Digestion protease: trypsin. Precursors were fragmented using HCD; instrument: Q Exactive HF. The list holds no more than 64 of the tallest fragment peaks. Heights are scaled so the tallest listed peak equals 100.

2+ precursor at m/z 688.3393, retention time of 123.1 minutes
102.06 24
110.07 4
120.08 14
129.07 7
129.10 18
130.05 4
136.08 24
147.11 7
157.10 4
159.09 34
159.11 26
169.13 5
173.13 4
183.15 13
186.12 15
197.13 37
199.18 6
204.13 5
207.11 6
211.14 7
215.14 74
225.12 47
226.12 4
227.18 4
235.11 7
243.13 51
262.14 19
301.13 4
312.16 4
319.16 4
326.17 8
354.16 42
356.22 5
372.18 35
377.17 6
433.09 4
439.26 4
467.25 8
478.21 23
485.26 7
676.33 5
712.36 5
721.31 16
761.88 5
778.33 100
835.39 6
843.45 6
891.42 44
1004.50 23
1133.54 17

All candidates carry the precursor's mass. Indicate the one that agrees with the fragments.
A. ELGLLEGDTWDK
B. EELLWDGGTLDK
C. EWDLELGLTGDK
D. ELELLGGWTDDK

D
Matched b and y ion counts: 5 for A, 6 for B, 3 for C and 12 for D.

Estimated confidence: 99%
Fragment ions: 102.06 a1; 129.10 y1-H2O; 147.11 y1; 159.09 imm. W; 199.18 int(LL-CO); 215.14 a2; 225.12 b2-H2O; 227.18 int(LL); 243.13 b2; 262.14 y2; 301.13 int(GGW); 354.16 b3-H2O; 356.22 int(LEL); 372.18 b3; 377.17 y3; 467.25 b4-H2O; 478.21 y4; 485.26 b4; 721.31 y6; 778.33 y7; 891.42 y8; 1004.50 y9; 1133.54 y10